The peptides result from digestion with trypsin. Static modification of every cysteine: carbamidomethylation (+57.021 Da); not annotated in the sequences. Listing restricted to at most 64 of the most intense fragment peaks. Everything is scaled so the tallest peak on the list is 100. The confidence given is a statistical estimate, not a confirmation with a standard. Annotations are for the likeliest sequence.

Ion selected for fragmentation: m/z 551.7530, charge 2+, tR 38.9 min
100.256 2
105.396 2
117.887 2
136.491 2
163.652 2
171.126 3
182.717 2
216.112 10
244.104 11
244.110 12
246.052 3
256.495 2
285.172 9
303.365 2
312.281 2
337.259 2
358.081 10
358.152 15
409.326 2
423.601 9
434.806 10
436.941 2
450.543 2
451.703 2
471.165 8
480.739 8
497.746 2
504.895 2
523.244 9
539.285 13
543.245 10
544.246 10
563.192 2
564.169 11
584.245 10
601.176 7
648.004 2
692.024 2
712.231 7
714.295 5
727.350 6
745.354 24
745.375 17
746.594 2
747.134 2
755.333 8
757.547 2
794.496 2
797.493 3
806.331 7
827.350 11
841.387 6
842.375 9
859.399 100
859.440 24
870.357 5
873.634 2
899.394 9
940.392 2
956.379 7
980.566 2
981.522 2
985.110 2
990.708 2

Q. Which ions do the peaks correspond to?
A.
745.354 → y5+
859.399 → y6+
523.244 → y7++
244.110 → b2+
358.152 → b3+
601.176 → b4+
827.350 → b6+
727.350 → y5-H2O+
841.387 → y6-H2O+
842.375 → y6-NH3+
216.112 → a2+
543.245 → prec-NH3++
358.081 → int. NY[Phospho]
471.165 → int. NY[Phospho]I
584.245 → int. NY[Phospho]IL

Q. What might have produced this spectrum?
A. {"GWNY[Phospho]ILEK": "99%"}

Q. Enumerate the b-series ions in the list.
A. b2, b3, b4 and b6.

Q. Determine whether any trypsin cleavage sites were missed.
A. Zero missed sites.

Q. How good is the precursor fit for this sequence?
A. +1.7 ppm, based on a calculated m/z of 551.7521.